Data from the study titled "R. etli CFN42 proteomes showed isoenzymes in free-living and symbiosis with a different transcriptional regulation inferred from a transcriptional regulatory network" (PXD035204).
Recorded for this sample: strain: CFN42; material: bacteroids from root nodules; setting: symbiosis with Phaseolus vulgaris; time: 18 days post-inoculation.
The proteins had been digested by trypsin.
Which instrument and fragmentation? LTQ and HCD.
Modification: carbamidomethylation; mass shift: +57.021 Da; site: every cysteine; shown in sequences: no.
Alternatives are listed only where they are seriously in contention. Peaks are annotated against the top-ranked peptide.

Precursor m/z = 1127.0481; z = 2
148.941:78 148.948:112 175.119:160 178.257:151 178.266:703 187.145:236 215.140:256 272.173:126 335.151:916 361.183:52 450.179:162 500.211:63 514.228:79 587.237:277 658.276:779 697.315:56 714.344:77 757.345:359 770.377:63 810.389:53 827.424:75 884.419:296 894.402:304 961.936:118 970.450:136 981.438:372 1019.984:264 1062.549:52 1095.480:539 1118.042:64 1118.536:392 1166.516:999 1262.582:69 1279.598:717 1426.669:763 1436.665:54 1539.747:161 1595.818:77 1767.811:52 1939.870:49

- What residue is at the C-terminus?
  Residue: arginine (R).

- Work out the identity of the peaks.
  y1 at 175.119, y2 at 335.151, y3 at 450.179, y4 at 587.237, y5 at 658.276, y6 at 757.345, y7 at 894.402, y8 at 981.438, y9 at 1095.480, y10 at 1166.516, y11 at 1279.598, y12 at 1426.669, y13 at 1539.747, y13²⁺ at 770.377, y15²⁺ at 884.419, y17 at 1939.870, y17²⁺ at 970.450, y18²⁺ at 1019.984, b2 at 215.140, b7 at 714.344, b8 at 827.424, b15 at 1595.818, y11-NH3 at 1262.582, y17-NH3²⁺ at 961.936, b7-NH3 at 697.315, a2 at 187.145, precursor-H2O²⁺ at 1118.042, precursor-NH3²⁺ at 1118.536

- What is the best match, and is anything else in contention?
  #1 TIVGDNNLFLANSHVAHDCR - high

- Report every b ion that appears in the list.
  b2, b7, b8 and b15.

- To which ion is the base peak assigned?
  Assignment for m/z 1166.516: y10, i.e. the last 10 residues (ANSHVAHDCR), charge 1+.

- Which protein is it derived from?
  Acyl-[acyl-carrier-protein]--UDP-N-acetylglucosamine O-acyltransferase (lpxA, Q2K8X7), residues 111 to 130.

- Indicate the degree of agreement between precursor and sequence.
  Calculated m/z: 1127.0451; error: +2.7 ppm.